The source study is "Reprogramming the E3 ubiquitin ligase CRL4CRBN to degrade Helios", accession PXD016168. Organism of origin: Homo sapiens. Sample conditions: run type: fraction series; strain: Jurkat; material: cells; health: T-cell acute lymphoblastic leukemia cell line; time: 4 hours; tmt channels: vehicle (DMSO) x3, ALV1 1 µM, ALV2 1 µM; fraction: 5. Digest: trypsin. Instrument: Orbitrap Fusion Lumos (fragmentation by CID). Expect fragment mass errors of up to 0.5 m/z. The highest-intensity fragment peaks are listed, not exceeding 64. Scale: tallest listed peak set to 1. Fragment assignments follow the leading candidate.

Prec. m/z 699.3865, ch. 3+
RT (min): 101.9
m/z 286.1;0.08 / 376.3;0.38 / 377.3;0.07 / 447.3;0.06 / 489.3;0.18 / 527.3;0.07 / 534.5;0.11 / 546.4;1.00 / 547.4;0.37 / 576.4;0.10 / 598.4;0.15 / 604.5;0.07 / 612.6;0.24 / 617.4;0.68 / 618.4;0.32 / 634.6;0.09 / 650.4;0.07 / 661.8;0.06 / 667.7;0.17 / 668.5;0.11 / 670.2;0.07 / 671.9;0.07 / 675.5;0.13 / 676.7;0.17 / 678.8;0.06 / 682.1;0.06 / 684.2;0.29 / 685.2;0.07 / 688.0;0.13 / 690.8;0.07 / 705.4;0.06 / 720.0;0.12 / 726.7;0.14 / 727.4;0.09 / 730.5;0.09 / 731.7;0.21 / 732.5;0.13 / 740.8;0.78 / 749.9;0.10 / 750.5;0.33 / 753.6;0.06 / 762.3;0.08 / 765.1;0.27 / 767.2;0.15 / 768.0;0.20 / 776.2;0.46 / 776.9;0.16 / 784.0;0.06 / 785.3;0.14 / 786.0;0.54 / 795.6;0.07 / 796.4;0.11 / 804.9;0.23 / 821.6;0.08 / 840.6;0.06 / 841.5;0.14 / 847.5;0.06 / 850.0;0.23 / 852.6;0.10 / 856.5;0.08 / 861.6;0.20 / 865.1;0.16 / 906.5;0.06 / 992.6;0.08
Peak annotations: 376.3 is y1 +K[+229.1629], 489.3 is y2 +L, 546.4 is y3 +G, 617.4 is y4 +A, 730.5 is y5 +L, 612.6 is y11++, 676.7 is y12++ +Q, 749.9 is y13++ +F, 286.1 is b3 +IGD, 527.3 is b5 +LQ, 534.5 is b10++, 684.2 is b14++, 740.8 is b15++ +L, 776.2 is b16++ +A, 856.5 is b8-NH3, 598.4 is b6 or b12++, 377.3 is y1 M+1, 547.4 is y3 M+1, 618.4 is y4 M+1
Interpretation: IGDLQAFQGHGAGNLAGLK[+229.1629] (prob. 0.99)
Molecular formula: C90[13C]4H151N26[15N]O27; Calculated monoisotopic mass: 2095.1377 Da; Precursor error: -0.0 ppm; Explained intensity: 50%; Bonds covered: 11 of 18; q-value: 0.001; Taxon: Homo sapiens; Observed mass: 2095.138 Da; Residues whose order the peaks leave open: I1-D3, L4-Q5, G9-H10, G11-N14